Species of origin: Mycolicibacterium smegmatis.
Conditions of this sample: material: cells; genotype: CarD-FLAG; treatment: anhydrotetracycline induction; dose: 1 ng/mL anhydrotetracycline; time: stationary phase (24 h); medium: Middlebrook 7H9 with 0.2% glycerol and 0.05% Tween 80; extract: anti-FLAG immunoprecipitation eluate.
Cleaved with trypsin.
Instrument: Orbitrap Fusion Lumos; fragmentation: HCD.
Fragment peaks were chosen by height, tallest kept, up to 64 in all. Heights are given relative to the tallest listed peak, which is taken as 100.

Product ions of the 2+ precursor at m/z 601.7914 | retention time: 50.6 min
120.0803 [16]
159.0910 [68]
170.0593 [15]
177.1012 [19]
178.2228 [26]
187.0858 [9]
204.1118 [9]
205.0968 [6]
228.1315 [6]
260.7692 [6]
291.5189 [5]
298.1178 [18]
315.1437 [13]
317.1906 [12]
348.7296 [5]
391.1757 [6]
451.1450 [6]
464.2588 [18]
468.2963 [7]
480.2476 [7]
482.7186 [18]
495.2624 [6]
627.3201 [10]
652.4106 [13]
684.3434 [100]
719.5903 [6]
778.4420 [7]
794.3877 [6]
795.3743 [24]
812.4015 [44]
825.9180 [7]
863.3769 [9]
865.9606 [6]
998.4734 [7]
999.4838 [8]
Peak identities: 317.1906 = y3 +AAR, 464.2588 = y4 +F, 627.3201 = y5 +Y, 684.3434 = y6 +G, 812.4015 = y7 +Q, 998.4734 = y8 +W, 205.0968 = b2 +GF, 391.1757 = b3 +W, 795.3743 = y7-NH3, 187.0858 = b2-H2O, 177.1012 = a2, 315.1437 = WQ internal, 120.0803 = Imm-F, 159.0910 = Imm-W, 999.4838 = y8 isotope
Best hit: GFWQGYFAAR
Estimated probability: 0.99
Theoretical neutral mass: 1201.5669 Da
Explained intensity: 66%
Bonds covered: 6 of 9
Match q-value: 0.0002
Species: Mycolicibacterium smegmatis